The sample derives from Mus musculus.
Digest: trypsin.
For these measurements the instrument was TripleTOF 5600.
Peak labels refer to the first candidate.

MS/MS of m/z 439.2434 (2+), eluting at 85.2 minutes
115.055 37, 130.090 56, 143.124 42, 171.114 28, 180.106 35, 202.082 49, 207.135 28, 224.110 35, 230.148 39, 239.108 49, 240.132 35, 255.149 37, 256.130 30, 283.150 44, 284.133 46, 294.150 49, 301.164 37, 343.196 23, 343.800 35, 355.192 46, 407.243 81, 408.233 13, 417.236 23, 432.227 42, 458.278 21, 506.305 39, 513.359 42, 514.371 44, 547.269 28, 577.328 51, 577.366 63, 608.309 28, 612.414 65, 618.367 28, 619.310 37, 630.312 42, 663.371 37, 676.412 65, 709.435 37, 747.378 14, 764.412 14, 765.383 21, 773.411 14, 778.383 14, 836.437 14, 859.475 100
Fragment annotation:
* 407.24 = y3+
* 676.41 = y6+
* 612.41 = y6-CH4SO+
* 130.09 = y1-NH3+
* 577.33 = y5+
* 202.08 = b2+
* 294.15 = y2+
* 284.13 = b3-NH3+
* 283.15 = b3-H2O+
* 506.31 = y4+
* 230.15 = y2-CH4SO+
Candidates, best first:
1. NSVAVLM[Oxidation]K (confidence 99%)
Modifications: oxidation on M7; Calculated monoisotopic mass: 876.4739 Da; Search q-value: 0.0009; From protein: Unconventional myosin-Ia (Myo1a, O88329); Organism: Mus musculus; Precursor neutral mass: 876.472 Da; Order not shown by the fragments: N1-S2, M7-K8